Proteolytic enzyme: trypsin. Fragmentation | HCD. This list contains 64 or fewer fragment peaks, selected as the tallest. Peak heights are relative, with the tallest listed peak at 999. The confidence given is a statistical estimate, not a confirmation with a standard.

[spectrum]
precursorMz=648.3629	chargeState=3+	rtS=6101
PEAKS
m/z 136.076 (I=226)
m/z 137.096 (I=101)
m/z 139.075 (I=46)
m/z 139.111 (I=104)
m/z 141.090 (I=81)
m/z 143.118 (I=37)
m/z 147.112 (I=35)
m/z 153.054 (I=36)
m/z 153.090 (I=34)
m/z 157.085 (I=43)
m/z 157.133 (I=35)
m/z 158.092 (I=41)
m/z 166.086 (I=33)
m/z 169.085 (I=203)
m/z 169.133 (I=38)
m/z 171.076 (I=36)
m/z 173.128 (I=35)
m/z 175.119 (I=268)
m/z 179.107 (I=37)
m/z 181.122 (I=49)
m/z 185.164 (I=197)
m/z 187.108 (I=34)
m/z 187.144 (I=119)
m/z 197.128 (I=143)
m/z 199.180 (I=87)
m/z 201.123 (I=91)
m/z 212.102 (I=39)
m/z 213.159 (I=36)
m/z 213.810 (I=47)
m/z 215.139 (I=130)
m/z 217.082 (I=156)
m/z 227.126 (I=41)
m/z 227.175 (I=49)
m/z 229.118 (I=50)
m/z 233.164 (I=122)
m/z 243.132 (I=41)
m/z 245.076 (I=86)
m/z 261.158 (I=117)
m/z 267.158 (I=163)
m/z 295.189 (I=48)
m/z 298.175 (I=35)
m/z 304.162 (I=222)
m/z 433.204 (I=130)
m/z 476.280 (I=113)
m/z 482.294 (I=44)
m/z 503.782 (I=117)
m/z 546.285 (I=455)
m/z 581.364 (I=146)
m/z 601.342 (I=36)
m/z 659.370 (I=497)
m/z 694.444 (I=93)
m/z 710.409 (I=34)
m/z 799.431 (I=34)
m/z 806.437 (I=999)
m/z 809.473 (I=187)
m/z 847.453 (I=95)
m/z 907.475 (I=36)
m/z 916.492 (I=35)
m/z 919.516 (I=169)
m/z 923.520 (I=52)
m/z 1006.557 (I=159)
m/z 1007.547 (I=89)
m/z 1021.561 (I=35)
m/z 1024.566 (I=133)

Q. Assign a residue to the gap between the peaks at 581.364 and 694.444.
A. The difference is 113.080, which corresponds to leucine or isoleucine (L/I), residue mass 113.084.

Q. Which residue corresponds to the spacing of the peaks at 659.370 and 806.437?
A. The residue mass of phenylalanine (F) is 147.068, which matches the gap of 147.067.

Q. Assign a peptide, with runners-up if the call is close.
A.
#1 VPVTLALN[Deamidated]NTLFLIEER [90%]
#2 VPVTLALNN[Deamidated]TLFLIEER [5%]
The fragments leave the site open.

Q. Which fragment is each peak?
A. 806.437 [y6], 659.370 [y5], 546.285 [y4], 175.119 [y1], 304.162 [y2], 809.473 [b8], 919.516 [y7], 1006.557 [b10-18], 581.364 [b6], 197.128 [b2], 1024.566 [b10], 215.139 [internal TL], 433.204 [y3], 233.164 [internal LF-28], 187.144 [internal TL-28], 261.158 [internal LF], 694.444 [b7], 201.123 [internal VT], 1007.547 [b10-17], 199.180 [internal LI-28], 923.520 [b9], 229.118 [internal LN[Deamidated]], 227.175 [internal LI], 482.294 [internal PVTLA], 158.092 [y1-17], 243.132 [internal IE], 169.133 [a2], 298.175 [internal PVT], 173.128 [internal VT-28]